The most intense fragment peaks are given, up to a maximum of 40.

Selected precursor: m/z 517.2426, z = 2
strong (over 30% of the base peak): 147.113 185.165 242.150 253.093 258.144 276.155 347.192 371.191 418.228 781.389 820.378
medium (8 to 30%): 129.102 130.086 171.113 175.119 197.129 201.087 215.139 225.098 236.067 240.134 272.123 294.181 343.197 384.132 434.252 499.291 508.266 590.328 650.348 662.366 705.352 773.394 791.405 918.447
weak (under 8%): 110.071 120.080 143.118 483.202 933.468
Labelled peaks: 147.11 y1 +K, 294.18 y2 +F, 650.35 y5 +VEQ, 781.39 y6 +M, 918.45 y7 +H, 253.09 b2 +DH, 384.13 b3 +M, 483.20 b4 +V, 129.10 y1-H2O, 130.09 y1-NH3, 225.10 a2, 110.07 immonium H, 120.08 immonium F
Proposed sequence: DHMVEQFK, very high
Elemental formula: C45H68N12O14S | Calculated mass: 1032.4699 Da | Share of listed intensity explained: 25% | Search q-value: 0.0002 | Order taken from the database: E5-Q6

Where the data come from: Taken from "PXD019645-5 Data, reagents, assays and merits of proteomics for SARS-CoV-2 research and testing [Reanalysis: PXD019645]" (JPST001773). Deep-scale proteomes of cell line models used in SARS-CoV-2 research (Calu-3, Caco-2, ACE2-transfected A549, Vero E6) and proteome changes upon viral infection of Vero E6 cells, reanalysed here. The digest was prepared with trypsin. The instrument was Orbitrap Fusion Lumos.